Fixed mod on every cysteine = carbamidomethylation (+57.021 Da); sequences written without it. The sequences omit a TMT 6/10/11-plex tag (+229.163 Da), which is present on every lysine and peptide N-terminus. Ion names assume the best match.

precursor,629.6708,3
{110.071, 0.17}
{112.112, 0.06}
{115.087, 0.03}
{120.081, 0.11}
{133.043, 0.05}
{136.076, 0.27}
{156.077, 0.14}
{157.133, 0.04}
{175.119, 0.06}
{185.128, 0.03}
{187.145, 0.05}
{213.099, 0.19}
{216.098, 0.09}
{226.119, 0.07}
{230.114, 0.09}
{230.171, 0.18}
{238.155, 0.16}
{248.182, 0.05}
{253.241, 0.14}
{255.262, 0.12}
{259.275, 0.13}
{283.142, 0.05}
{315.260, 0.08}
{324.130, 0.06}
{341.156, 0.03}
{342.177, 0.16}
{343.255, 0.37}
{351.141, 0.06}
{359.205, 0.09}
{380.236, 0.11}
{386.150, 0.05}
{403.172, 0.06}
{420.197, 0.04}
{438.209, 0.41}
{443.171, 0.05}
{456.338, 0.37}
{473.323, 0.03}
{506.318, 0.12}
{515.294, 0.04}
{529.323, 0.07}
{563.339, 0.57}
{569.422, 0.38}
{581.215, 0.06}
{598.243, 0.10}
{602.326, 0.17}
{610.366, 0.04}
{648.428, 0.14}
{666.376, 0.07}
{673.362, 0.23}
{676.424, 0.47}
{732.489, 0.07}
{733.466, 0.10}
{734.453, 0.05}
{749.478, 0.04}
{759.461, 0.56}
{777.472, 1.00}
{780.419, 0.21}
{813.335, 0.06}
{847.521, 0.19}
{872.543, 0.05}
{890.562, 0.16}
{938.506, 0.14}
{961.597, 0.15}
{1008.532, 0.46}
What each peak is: 156.08 [y1], 213.10 [y2], 341.16 [y3], 438.21 [y4], 598.24 [y5], 813.34 [y7], 343.26 [b1], 506.32 [b2], 563.34 [b3], 676.42 [b4], 777.47 [b5], 890.56 [b6], 961.60 [b7], 324.13 [y3-NH3], 420.20 [y4-H2O], 581.22 [y5-NH3], 759.46 [b5-H2O], 872.54 [b6-H2O], 315.26 [a1], 648.43 [a4], 749.48 [a5], 157.13 [internal-IA-CO], 185.13 [internal-IA], 216.10 [internal-SQ], 226.12 [internal-PQ], 283.14 [internal-PQG], 386.15 [internal-QCP], 443.17 [internal-CPQG], 110.07 [imm H], 133.04 [imm C(cam)], 136.08 [imm Y], 230.17 [tag ion]
Call: LYGITIALSQCPQGH (confidence 99%)
Calculated mass: 1885.9923 Da
Matched intensity: 59%
Backbone bonds with an ion: 13 of 14
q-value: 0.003
Species: Mus musculus
Order taken from the database: S9-Q10

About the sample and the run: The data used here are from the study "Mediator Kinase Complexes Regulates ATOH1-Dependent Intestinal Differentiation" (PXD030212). The sample is from Mus musculus. The sample: material: small intestinal organoids. Peptides were produced with trypsin as the protease. The spectra were recorded on Orbitrap Exploris 480.